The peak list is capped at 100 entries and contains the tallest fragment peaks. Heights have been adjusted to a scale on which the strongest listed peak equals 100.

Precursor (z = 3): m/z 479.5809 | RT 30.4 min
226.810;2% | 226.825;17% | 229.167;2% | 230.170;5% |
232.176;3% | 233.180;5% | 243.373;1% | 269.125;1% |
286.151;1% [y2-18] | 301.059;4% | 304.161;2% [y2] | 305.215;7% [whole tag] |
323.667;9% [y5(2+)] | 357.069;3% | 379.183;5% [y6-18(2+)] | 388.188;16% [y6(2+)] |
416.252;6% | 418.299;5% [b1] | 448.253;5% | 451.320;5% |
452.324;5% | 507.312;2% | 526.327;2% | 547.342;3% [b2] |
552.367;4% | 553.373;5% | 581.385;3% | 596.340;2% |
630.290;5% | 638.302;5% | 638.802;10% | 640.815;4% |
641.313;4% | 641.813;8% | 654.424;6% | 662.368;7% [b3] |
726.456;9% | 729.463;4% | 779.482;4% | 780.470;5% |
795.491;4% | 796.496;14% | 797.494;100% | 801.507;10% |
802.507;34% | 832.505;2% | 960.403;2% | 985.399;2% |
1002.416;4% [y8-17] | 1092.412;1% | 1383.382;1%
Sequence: [+304.2071]-IEDEGERER [0.90]
Mods: a TMTpro tag on the N-terminus | Formula: C52[13C]7H98N16[15N]2O23 | Monoisotopic mass: 1435.7228 Da | Error: -1.3 ppm | Share of listed intensity explained: 16% | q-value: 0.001 | Protein's organism: Bdellovibrio bacteriovorus | Order taken from the database: G5-R7, E8-R9

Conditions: Sampled organism(s): Bdellovibrio bacteriovorus HD100. The protease used was trypsin. Instrument for these spectra: Orbitrap Fusion Lumos.